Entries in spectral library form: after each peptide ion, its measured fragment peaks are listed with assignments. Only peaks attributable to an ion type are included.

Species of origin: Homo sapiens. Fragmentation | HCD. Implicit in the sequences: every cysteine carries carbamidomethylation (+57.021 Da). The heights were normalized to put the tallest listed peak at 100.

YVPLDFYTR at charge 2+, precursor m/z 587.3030
120.082|15.0 (Imm-F);
136.076|100.0 (Imm-Y);
175.120|22.5 (y1);
183.150|43.1 (int PL-CO);
211.145|11.0 (int PL);
235.145|41.6 (a2);
259.144|7.2 (y2-NH3);
326.172|21.7 (int PLD);
439.235|8.7 (y3);
701.330|52.8 (y5);
814.413|37.7 (y6);
911.467|44.2 (y7)
Confidence: 99%

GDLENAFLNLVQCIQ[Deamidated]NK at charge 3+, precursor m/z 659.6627
102.056|10.5 (Imm-E);
120.081|100.0 (Imm-F);
129.103|40.8 (y1-H2O);
147.113|31.9 (y1);
173.056|7.2 (b2);
215.141|11.8 (int LE-CO);
228.135|27.2 (int LN);
243.135|39.5 (int LE);
261.157|45.3 (y2);
286.141|13.5 (b3);
333.155|10.8 (int NAF);
372.188|28.4 (y3-H2O);
390.200|13.5 (y3);
663.318|27.2 (y5);
730.314|8.7 (b7-NH3);
774.349|15.1 (y6-NH3);
791.375|94.7 (y6);
974.463|13.3 (b9)
Confidence: 95%

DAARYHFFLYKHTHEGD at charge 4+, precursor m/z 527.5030
110.072|46.2 (Imm-H);
120.082|100.0 (Imm-F);
134.046|39.7 (y1);
136.076|26.8 (Imm-Y);
159.077|38.0 (a2);
169.062|5.0 (b2-H2O);
173.057|5.2 (y2-H2O);
187.072|14.9 (b2);
191.067|15.7 (y2);
211.120|6.2 (int HT-CO);
221.105|6.4 (int HT-H2O);
233.166|16.1 (int FL-CO);
239.115|29.4 (int HT);
249.100|5.7 (int HE-H2O);
261.161|9.1 (int FL);
267.111|11.2 (int HE);
267.151|26.6 (int FF-CO);
292.167|10.8 (int YK);
295.146|18.4 (int FF);
302.100|9.1 (y3-H2O);
339.136|9.5 (y6-H2O++);
348.143|15.4 (y6++);
357.671|34.0 (b6++);
368.159|9.9 (int THE);
414.212|20.6 (b4);
431.206|49.3 (b7++);
457.170|24.4 (y4);
504.273|7.0 (int KHTH);
504.740|29.4 (b8++);
540.202|5.4 (y5-H2O);
549.282|10.0 (a5);
558.217|16.4 (y5);
561.284|12.4 (b9++);
577.277|13.6 (b5);
623.799|6.6 (y10++);
677.267|15.4 (y6-H2O);
686.340|13.7 (a6);
695.278|22.3 (y6);
697.329|7.6 (y11++);
714.335|69.3 (b6);
823.378|8.7 (y7);
861.403|10.0 (b7);
986.431|6.2 (y8);
1008.465|5.8 (b8);
1093.564|4.8 (a9);
1121.565|6.1 (b9)
Confidence: 99%

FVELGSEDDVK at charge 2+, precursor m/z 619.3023
102.055|4.6 (Imm-E);
117.066|1.6 (int GS-CO);
120.081|83.3 (Imm-F);
129.102|4.8 (y1-H2O);
130.086|3.5 (y1-NH3);
143.118|1.9 (int LG-CO);
145.061|1.1 (int GS);
147.113|8.2 (y1);
171.113|1.2 (int LG);
199.071|2.4 (int SE-H2O);
201.123|4.7 (int VE-CO);
215.139|5.5 (int EL-CO);
217.082|3.7 (int SE);
219.149|100.0 (a2);
225.123|3.7 (int EL-H2O);
229.118|6.1 (int VE);
243.133|2.6 (int EL);
245.077|3.2 (int ED);
246.181|13.4 (y2);
247.144|41.1 (b2);
332.110|1.0 (int SED);
342.094|1.6 (int EDD-H2O);
342.201|1.0 (int VEL);
348.192|1.5 (a3);
358.176|1.0 (b3-H2O);
360.104|2.3 (int EDD);
361.207|5.9 (y3);
376.186|21.0 (b3);
447.137|2.5 (int SEDD);
461.275|1.2 (a4);
476.236|6.4 (y4);
489.268|1.1 (b4);
587.268|1.3 (y5-H2O);
605.277|4.8 (y5);
692.312|8.5 (y6);
749.330|46.4 (y7);
844.402|1.0 (y8-H2O);
862.415|28.1 (y8);
973.447|14.8 (y9-H2O);
991.457|45.0 (y9);
1090.521|3.4 (y10)
Confidence: 99%

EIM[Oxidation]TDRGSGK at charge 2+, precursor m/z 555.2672
101.108|3.4 (Imm-K);
102.055|9.3 (a1);
129.102|31.3 (y1-H2O);
130.086|18.6 (y1-NH3);
147.113|17.1 (y1);
186.124|5.0 (y2-H2O);
204.134|15.5 (y2);
215.139|100.0 (a2);
225.123|5.8 (b2-H2O);
243.134|10.0 (b2);
291.166|3.3 (y3);
348.187|5.2 (y4);
372.159|5.7 (b3-H2O);
504.289|14.3 (y5);
602.287|2.2 (y6-NH3);
619.316|11.6 (y6);
702.353|7.6 (y7-H2O);
720.364|34.8 (y7);
803.402|55.0 (y8-CH4SO);
867.399|17.7 (y8);
899.423|4.0 (b9-CH4SO)
Confidence: 99%